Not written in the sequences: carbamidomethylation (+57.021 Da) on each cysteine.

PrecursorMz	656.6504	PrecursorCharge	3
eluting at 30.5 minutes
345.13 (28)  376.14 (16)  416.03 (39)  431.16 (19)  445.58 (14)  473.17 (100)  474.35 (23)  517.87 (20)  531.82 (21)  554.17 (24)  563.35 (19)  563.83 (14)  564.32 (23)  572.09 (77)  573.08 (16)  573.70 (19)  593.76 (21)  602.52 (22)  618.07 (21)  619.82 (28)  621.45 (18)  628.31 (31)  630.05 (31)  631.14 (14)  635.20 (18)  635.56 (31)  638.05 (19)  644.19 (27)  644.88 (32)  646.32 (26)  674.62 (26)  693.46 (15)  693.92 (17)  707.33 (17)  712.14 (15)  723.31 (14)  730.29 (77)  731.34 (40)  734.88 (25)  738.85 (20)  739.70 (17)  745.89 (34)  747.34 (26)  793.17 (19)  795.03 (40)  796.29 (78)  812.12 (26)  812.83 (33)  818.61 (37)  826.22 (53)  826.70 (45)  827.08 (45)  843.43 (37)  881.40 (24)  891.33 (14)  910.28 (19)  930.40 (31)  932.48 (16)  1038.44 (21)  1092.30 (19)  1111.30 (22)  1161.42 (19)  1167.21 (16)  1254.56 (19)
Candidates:
1. GMKPGM[+15.9949]SWM[+15.9949]SIGSLGAPTK (confidence 0.50)
2. GM[+15.9949]KPGMSWM[+15.9949]SIGSLGAPTK (confidence 0.35)
3. GM[+15.9949]KPGM[+15.9949]SWMSIGSLGAPTK (confidence 0.05)
4. GMKP[+15.9949]GMSWM[+15.9949]SIGSLGAPTK (confidence 0.05)
The site of the modification is ambiguous.
Protein: PRIT domain-containing protein (A0AAU7BBB6)
Fragment assignments under the best match: y3 (345.13), y4 (416.03), y5 (473.17), y5 13C (474.35), b10-H2O 2+ (554.17), b10 2+ (563.35), b6 (618.07), b11 2+ (619.82), y8 (730.29), y8 13C (731.34), b16 2+ (812.83), y16 2+ (826.22), y9 (843.43), b8 (891.33), y10 (930.40), b9 (1038.44)

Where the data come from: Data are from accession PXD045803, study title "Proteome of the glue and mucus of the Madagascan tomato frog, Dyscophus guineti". Organism: Dyscophus guineti. The sample: time: adult. Digestion was done with trypsin. Spectrometer: Q Exactive. Fragment masses are of low resolution, good to about 0.5 m/z.